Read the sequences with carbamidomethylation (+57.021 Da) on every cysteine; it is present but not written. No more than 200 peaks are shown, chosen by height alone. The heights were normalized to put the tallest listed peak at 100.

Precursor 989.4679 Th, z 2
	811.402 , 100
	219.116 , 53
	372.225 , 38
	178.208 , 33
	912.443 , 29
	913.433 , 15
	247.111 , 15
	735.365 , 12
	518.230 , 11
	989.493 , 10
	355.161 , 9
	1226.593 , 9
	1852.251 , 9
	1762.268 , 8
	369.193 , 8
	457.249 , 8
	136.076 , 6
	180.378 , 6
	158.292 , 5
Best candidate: M[Oxidation]VYNDLNSITPEQYFK
P(correct): 0.90
Calculated monoisotopic mass: 1976.9190 Da
Share of listed intensity explained: 59%
Backbone bonds with an ion: 5 of 15
From protein: Calcium-binding mitochondrial carrier protein Aralar1 isoform X1 (LOC113500848, A0A7E5WA69)
Precursor neutral mass: 1976.921 Da
Stretches of unproven order: M1-V2, Y3-L6, N7-I9, P11-Q13, Y14-K16
Annotation:
136.076	imm. Y
219.116	a2
247.111	b2
355.161	internal PEQ
457.249	y3
811.402	y6
912.443	y7
1226.593	y10

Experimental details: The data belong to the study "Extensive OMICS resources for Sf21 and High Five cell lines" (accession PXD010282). The study's record names Spodoptera frugiperda and Trichoplusia ni. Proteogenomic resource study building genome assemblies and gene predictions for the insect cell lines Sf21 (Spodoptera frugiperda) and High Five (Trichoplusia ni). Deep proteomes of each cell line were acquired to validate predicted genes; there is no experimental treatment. Sample details: strain: High Five; material: cells; extract: tryptic peptides, high pH reversed-phase prefractionated; method: MaxQuant Andromeda peak list, HCD FTMS. Proteins were digested with trypsin. Note that fragments of known charge are reported as if singly charged.